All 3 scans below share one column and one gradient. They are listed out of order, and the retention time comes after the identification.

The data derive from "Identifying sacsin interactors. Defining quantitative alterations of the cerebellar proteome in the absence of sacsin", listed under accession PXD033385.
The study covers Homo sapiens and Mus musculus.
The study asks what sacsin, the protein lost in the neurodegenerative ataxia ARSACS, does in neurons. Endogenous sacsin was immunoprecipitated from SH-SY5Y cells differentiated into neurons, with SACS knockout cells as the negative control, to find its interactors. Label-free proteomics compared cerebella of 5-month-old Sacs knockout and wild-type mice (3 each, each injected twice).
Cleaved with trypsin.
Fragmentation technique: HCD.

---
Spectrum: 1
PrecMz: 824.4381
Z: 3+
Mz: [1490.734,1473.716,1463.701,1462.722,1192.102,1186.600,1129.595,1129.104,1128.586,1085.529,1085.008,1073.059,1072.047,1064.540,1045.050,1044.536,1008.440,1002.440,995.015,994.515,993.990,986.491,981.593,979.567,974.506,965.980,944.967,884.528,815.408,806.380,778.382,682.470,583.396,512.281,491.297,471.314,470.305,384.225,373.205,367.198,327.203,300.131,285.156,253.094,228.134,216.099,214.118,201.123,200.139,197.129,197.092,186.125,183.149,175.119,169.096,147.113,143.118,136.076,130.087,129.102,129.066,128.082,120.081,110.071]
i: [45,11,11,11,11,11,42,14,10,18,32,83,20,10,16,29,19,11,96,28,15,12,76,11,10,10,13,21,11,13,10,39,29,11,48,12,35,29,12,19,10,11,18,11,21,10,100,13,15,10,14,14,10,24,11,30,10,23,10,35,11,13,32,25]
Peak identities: {"175.119": "y1", "470.305": "y4", "583.396": "y5", "682.470": "y6", "884.528": "y7", "981.593": "y8", "491.297": "y8^2", "995.015": "y17^2", "1044.536": "y18^2", "1073.059": "y19^2", "1129.595": "y20^2", "1186.600": "y21^2", "214.118": "b2", "327.203": "b3", "384.225": "b4", "1490.734": "b14", "944.967": "b17^2", "986.491": "y17-NH3^2", "1064.540": "y19-NH3^2", "197.092": "b2-NH3", "367.198": "b4-NH3", "1128.586": "b11-H2O", "1473.716": "b14-NH3", "186.125": "a2", "1462.722": "a14", "129.066": "internal-GA", "197.129": "internal-PV", "200.139": "internal-NL-CO", "216.099": "internal-SQ", "228.134": "internal-NL", "285.156": "internal-NLG", "136.076": "Y immonium"}
First choice: VNLGVGAYRTDESQPW(ox)VLPVVR
Certainty: 85%
Eluted at 65.6 min

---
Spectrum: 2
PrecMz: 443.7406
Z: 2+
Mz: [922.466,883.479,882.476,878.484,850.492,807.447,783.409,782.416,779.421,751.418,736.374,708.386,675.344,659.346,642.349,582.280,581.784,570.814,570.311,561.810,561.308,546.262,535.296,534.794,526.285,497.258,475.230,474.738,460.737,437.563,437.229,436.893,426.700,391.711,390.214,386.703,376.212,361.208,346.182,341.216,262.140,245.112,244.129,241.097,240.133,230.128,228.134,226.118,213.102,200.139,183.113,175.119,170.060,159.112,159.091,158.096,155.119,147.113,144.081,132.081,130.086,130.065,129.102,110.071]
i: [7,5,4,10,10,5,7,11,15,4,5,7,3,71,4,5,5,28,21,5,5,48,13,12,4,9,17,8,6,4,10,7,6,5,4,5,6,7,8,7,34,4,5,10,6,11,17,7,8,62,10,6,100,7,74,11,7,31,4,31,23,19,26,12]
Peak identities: {"175.119": "y1", "346.182": "y3", "475.230": "y4", "546.262": "y5", "659.346": "y6", "228.134": "b2", "341.216": "b3", "200.139": "a2"}
First choice: NLLAENGR
Certainty: 98%
Eluted at 21.0 min

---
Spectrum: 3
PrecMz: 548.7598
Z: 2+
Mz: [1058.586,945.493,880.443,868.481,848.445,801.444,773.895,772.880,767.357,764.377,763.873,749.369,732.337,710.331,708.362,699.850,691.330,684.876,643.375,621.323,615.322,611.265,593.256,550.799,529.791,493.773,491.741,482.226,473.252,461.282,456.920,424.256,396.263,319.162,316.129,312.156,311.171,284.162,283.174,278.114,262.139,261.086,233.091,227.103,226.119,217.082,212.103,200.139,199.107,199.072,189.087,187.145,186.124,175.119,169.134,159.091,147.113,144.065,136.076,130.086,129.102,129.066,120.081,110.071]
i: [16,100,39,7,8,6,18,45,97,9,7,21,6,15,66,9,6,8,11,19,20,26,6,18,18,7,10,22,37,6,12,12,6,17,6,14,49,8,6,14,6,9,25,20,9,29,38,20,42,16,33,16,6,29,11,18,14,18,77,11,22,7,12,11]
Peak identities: {"147.113": "y1", "262.139": "y2", "319.162": "y3", "482.226": "y4", "611.265": "y5", "710.331": "y6", "767.357": "y7", "880.443": "y8", "217.082": "b2", "129.102": "y1-H2O", "130.086": "y1-NH3", "593.256": "y5-H2O", "199.072": "b2-H2O", "312.156": "b3-H2O", "189.087": "a2", "136.076": "Y immonium"}
First choice: DTLGVEYGDK
Certainty: 99%
Eluted at 29.2 min